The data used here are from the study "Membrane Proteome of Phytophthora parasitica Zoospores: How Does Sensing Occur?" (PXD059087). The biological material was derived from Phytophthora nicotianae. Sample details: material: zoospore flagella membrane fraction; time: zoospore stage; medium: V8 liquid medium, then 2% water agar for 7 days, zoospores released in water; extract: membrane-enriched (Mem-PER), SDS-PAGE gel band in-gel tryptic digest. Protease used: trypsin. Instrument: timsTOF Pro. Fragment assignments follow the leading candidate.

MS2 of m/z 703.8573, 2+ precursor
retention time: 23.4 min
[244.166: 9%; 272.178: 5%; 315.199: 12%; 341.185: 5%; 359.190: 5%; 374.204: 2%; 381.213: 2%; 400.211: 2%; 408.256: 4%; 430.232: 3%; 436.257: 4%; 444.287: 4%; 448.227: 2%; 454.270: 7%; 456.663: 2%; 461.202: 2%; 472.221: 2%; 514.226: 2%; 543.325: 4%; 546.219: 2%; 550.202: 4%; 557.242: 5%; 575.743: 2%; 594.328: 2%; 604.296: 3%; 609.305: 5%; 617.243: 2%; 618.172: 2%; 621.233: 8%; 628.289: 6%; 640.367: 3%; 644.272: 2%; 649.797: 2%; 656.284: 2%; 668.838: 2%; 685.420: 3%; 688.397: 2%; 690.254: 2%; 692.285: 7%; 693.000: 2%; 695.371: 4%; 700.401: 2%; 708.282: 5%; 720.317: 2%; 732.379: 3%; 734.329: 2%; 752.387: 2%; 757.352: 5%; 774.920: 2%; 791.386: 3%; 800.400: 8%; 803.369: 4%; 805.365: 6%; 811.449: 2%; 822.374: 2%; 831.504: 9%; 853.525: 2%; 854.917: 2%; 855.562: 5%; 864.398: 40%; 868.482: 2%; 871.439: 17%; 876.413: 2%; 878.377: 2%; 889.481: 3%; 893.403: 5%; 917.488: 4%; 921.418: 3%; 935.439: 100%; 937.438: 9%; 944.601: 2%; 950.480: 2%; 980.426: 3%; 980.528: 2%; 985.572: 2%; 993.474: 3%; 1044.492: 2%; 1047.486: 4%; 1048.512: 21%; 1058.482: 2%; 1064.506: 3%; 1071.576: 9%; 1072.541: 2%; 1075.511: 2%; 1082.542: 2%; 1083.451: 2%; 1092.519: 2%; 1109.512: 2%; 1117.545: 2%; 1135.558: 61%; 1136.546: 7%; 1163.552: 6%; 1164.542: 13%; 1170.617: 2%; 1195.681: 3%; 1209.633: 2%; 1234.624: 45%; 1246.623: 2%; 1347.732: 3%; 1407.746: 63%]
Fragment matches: 244.166 = y2 +PK, 315.199 = y3 +A, 864.398 = y7, 935.439 = y8 +A, 1048.512 = y9 +I, 1135.558 = y10 +S, 1234.624 = y11 +V, 359.190 = b4, 1092.519 = b10, 1163.552 = b11 +A, 640.367 = y6-CH4SO, 800.400 = y7-CH4SO, 871.439 = y8-CH4SO, 1117.545 = y10-H2O, 1170.617 = y11-CH4SO, 609.305 = y11-NH3^2, 341.185 = b4-H2O, 454.270 = b5-H2O, 550.202 = internal C[Carbamidomethyl]M[Oxidation]EL
Top hit: TAVSIAC[Carbamidomethyl]M[Oxidation]ELAPK - 99%
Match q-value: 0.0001
Neutral mass: 1405.700 Da
Order not fixed by the main ion series: T1-A2, C7-L10, P12-K13